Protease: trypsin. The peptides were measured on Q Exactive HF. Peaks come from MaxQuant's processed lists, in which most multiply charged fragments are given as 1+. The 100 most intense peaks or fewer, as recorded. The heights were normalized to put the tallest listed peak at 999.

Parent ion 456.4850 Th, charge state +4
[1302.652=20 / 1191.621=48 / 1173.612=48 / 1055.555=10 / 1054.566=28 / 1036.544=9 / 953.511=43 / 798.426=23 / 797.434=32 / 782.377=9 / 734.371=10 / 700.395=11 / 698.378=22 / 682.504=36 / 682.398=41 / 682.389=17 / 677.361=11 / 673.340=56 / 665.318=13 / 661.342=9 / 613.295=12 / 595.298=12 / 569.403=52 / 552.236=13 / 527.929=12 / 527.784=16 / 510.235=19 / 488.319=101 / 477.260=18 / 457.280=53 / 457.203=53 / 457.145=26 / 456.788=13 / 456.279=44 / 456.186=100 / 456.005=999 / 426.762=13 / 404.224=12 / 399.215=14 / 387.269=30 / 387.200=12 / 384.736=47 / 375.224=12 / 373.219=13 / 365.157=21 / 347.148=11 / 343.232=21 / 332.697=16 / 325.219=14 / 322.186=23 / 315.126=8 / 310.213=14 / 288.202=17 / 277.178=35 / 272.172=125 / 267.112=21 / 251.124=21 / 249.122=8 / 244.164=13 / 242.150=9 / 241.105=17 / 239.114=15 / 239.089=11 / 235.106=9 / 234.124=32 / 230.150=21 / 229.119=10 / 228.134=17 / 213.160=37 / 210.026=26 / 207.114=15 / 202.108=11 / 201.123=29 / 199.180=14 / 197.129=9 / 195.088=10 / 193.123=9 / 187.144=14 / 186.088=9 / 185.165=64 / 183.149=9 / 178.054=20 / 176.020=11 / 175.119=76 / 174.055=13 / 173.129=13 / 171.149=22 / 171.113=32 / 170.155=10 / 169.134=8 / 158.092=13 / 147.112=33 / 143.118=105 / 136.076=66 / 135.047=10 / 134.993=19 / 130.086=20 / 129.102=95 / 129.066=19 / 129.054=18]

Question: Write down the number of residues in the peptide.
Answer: 17 residues.

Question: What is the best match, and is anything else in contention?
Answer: AGINFEHTGVDGHTVLR (0.99)

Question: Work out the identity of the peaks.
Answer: 175.119 -> y(1); 288.202 -> y(2); 387.269 -> y(3); 488.319 -> y(4); 682.398 -> y(6); 228.134 -> y(6)+++; 797.434 -> y(7); 399.215 -> y(7)++; 953.511 -> y(9); 477.260 -> y(9)++; 1054.566 -> y(10); 527.784 -> y(10)++; 1191.621 -> y(11); 734.371 -> y(13)++; 527.929 -> y(14)+++; 129.066 -> b(2); 242.150 -> b(3); 158.092 -> y(1)-NH3; 332.697 -> y(6)-H2O++; 1036.544 -> y(10)-H2O; 1173.612 -> y(11)-H2O; 1302.652 -> y(12)-H2O; 782.377 -> y(14)-H2O++

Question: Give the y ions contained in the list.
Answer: y1, y2, y3, y4, y6, y7, y9, y10, y11, y13 and y14.